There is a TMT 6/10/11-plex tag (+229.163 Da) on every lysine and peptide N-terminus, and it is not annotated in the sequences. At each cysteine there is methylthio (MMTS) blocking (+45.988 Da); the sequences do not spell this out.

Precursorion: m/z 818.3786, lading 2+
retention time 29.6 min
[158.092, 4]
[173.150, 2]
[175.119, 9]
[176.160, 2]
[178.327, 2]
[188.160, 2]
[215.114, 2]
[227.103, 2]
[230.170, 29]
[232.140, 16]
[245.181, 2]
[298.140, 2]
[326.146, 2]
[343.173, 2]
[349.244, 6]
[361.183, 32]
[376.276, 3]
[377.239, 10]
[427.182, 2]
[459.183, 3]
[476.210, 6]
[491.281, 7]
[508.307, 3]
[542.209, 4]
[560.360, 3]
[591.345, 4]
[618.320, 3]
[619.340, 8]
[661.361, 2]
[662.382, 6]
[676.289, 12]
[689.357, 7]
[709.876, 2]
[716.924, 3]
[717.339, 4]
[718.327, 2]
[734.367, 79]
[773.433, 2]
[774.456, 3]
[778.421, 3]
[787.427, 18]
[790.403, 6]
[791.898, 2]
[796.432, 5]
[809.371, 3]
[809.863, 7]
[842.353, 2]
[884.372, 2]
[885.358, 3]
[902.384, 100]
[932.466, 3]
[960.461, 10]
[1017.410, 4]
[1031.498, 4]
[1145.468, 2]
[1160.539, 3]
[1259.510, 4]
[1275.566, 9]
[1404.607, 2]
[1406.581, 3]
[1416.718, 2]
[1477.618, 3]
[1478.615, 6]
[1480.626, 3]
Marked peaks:
  175.12 y1 +R
  232.14 y2 +G
  361.18 y3 +E
  476.21 y4 +D
  676.29 y6 +AE
  902.38 y8 +PE
  1017.41 y9 +D
  1145.47 y10 +Q
  1259.51 y11 +N
  377.24 b1 +F
  491.28 b2 +N
  619.34 b3 +Q
  734.37 b4 +D
  960.46 b6 +PE
  1031.50 b7 +A
  1160.54 b8 +E
  1275.57 b9 +D
  1404.61 b10 +E
  158.09 y1-NH3
  215.11 y2-NH3
  343.17 y3-H2O
  459.18 y4-NH3
  884.37 y8-H2O
  885.36 y8-NH3
  717.34 b4-NH3
  349.24 a1
  591.35 a3
  932.47 a6
  809.37 precursor-H2O^2+
  809.86 precursor-NH3^2+
  227.10 int. PE
  298.14 int. PEA
  427.18 int. PEAE
  542.21 int. PEAED
  230.17 whole tag
Interpretation: FNQDPEAEDEGR
Match confidence: 0.99
Chemical formula: C65[13C]4H103N18[15N]O27 | Monoisotopic mass: 1634.7375 Da | Mass error: +3.1 ppm | Share of listed intensity explained: 80% | Cleavages seen: 10 of 11 | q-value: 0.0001 | Protein: Arginyl-tRNA--protein transferase 1 (Ate1, Q9Z2A5) | Location: 451-462 | Order taken from the database: P5-E6

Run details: The biological material was derived from Mus musculus. Experimental condition: strain: C57BL/6J; material: quadriceps muscle; extract: TiO2 phosphopeptide enrichment (acetyl-lysine flow-through); sex: male; mixed groups: young, aged, aged + Corylin, pooled reference. Cleavage enzyme: trypsin. MS/MS acquired on Orbitrap Fusion Lumos.